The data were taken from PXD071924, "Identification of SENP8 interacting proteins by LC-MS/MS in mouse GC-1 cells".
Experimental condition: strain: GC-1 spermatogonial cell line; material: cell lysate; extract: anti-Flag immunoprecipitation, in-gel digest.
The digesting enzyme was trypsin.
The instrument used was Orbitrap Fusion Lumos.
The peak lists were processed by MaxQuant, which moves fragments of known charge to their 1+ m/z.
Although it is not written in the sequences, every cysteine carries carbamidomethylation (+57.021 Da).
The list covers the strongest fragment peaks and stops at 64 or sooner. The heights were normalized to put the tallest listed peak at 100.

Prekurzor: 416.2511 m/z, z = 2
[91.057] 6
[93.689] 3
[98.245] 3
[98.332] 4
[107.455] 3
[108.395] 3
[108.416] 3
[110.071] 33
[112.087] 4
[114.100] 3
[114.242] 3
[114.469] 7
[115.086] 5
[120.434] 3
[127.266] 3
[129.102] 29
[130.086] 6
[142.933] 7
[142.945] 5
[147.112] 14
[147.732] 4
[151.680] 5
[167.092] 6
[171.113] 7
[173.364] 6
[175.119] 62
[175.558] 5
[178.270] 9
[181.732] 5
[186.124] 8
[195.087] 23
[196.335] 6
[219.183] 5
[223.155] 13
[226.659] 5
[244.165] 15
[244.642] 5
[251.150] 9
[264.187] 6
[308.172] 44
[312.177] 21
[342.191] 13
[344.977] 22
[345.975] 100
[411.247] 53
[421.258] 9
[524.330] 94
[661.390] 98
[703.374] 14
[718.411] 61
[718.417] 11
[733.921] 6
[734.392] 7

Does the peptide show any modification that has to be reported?
No, nothing to report.

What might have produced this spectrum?
- LGHLVHR (confidence 0.99)

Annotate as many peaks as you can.
ion	m/z
imm H	110.071
imm R-17	112.087
internal GH-28	167.092
b2	171.113
y1	175.119
internal GH	195.087
internal HL-28	223.155
internal HL	251.150
b3	308.172
y2	312.177
y3	411.247
b4	421.258
y4	524.330
y5	661.390
y6	718.411

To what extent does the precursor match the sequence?
theoretical_mz=416.2510; error=+0.2 ppm.

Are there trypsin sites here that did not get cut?
It has none.

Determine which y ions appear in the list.
y1, y2, y3, y4, y5 and y6.

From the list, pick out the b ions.
b2, b3 and b4.